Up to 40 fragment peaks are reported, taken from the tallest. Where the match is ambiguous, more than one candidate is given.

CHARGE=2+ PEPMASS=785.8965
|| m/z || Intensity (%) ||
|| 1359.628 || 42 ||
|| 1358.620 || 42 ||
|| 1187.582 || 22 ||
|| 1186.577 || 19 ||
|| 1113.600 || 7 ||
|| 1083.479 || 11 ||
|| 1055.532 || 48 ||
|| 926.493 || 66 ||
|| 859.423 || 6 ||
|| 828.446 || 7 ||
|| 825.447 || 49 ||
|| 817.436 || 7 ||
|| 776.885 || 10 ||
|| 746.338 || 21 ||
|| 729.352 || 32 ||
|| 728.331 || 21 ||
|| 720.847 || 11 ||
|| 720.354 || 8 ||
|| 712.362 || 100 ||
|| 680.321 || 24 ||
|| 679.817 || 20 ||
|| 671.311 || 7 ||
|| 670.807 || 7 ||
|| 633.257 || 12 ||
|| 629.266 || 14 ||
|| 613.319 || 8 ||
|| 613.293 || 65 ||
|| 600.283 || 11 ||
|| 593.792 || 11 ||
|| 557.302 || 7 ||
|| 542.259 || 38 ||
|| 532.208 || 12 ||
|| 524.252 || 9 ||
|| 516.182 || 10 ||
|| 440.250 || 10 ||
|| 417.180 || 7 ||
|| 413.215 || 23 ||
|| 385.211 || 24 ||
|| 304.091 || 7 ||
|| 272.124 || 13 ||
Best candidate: IVGDMETIVAEHEK (confidence 99%)
Modified residues: none | Monoisotopic mass: 1569.7709 Da | Bonds covered: 10 of 13 | Precursor neutral mass: 1569.778 Da | Stretches of unproven order: G3-D4, H12-K14
Fragment annotation: y6 = 712.362, y8 = 926.493, y5 = 613.293, y7 = 825.447, y9 = 1055.532, y12 13C = 1359.628, y12 = 1358.620, y4 = 542.259, y13++ = 729.352, y12++ 13C = 680.321, b4 = 385.211, y3 = 413.215, y10 13C = 1187.582, b7-H2O = 728.331, b7 = 746.338, y12++ = 679.817, y10 = 1186.577, int(VGD) = 272.124, y10++ = 593.792, precursor-H2O++ = 776.885, y12-H2O++ 13C = 671.311, y12-H2O++ = 670.807, b8 = 859.423

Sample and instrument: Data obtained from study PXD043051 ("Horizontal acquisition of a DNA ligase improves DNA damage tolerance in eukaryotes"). The analysed material came from Adineta vaga. The sample: material: whole animal soluble protein extract. Protein digestion was performed with trypsin. Measured on timsTOF Pro.